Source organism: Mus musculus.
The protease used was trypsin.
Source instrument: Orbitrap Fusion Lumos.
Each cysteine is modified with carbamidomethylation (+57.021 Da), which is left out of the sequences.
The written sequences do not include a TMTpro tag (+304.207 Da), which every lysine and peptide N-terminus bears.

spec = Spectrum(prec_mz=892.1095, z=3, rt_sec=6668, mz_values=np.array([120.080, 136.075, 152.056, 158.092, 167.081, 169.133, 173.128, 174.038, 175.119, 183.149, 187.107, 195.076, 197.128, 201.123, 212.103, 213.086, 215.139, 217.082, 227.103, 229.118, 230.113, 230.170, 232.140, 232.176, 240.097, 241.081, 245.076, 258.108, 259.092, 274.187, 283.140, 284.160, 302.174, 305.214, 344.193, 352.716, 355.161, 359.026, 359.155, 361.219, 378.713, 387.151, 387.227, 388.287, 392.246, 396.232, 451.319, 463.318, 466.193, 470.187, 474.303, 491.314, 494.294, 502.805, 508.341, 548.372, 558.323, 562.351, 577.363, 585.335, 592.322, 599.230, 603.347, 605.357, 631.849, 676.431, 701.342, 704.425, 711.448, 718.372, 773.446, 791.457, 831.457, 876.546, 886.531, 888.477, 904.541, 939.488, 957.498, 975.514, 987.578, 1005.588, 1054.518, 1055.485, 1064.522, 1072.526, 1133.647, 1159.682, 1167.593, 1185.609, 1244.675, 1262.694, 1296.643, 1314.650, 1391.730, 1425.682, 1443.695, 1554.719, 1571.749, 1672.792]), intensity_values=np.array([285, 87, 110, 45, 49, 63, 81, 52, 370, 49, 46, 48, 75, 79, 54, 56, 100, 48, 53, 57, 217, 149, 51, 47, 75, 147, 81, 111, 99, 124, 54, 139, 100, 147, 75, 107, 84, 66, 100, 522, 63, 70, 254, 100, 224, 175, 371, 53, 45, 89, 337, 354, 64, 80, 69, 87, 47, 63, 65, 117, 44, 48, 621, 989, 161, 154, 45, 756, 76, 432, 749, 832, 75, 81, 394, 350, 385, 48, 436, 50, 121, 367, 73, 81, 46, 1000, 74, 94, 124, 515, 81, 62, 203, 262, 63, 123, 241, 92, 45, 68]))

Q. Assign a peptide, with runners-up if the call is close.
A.
#1 SVNVSLTQEELDS(ph)GLDELSVR [99%]

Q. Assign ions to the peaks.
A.
ion	m/z
y1	175.119
y2	274.187
y3	361.219
y4	474.303
y5	603.347
y5++	302.174
y6	718.372
y7	831.457
y8	888.477
b1	392.246
b2	491.314
b3	605.357
b4	704.425
b5	791.457
b6	904.541
b7	1005.588
b8	1133.647
b9	1262.694
b10	1391.730
y1-NH3	158.092
y3-NH3	344.193
y5-H2O	585.335
y6-NH3	701.342
y9-H3PO4	957.498
y10-H3PO4	1072.526
y11-H3PO4	1185.609
y12-H3PO4	1314.650
y13-H3PO4	1443.695
y14-H3PO4	1571.749
y15-H3PO4	1672.792
b5-H2O	773.446
b6-H2O	886.531
b7-H2O	987.578
b9-H2O	1244.675
a2	463.318
a3	577.363
a4	676.431
a6	876.546
int. SL-CO	173.128
int. VS	187.107
int. LT-H2O	197.128
int. SL	201.123
int. TQ-H2O	212.103
int. LT	215.139
int. DE-CO	217.082
int. LD	229.118
int. TQ	230.113
int. QE-H2O	240.097
int. EE-H2O	241.081
int. DE	245.076
int. QE	258.108
int. EE	259.092
int. TQE	359.155
int. QEE	387.151
cleaved tag	305.214

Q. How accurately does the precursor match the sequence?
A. Calculated m/z: 892.1096; error: -0.2 ppm.

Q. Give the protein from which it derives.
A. PALM2-AKAP2 fusion protein (Pakap, O54931), residues 678 to 698.

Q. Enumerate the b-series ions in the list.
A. b1, b2, b3, b4, b5, b6, b7, b8, b9 and b10.

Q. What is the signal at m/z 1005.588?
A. The peak at m/z 1005.588 is the ion b7, which here means the first 7 residues (SVNVSLT), charge 1+.